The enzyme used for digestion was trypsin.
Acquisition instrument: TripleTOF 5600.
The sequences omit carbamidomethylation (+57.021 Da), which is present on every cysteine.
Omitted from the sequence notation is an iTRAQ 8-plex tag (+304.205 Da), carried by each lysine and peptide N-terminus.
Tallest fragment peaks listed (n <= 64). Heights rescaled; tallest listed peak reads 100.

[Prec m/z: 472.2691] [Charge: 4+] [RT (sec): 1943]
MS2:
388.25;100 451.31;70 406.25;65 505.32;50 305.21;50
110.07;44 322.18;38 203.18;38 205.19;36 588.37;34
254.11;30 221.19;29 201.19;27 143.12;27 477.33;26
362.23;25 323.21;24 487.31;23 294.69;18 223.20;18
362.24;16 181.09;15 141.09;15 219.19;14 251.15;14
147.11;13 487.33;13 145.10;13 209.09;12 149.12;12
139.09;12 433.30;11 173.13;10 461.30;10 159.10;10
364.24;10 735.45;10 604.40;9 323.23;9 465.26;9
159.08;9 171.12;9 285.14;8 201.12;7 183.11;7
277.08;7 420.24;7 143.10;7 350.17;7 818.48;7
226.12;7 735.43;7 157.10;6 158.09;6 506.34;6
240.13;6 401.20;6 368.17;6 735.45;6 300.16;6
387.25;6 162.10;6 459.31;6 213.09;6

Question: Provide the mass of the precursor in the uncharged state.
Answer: 1885.047 Da, from (m/z − 1.00728) × 4.

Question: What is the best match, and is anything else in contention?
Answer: TVVTGIEM(ox)FHK
Posterior probability: 0.99
Other candidates: none found

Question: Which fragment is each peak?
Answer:
* 451.31 = y1
* 406.25 = b1
* 505.32 = b2
* 110.07 = Imm-H
* 588.37 = y2
* 477.33 = a2
* 294.69 = y2(2+)
* 433.30 = y1-H2O
* 604.40 = b3
* 818.48 = y4-CH4SO
* 401.20 = internal-TGIE
* 735.45 = y3
* 300.16 = internal-GIE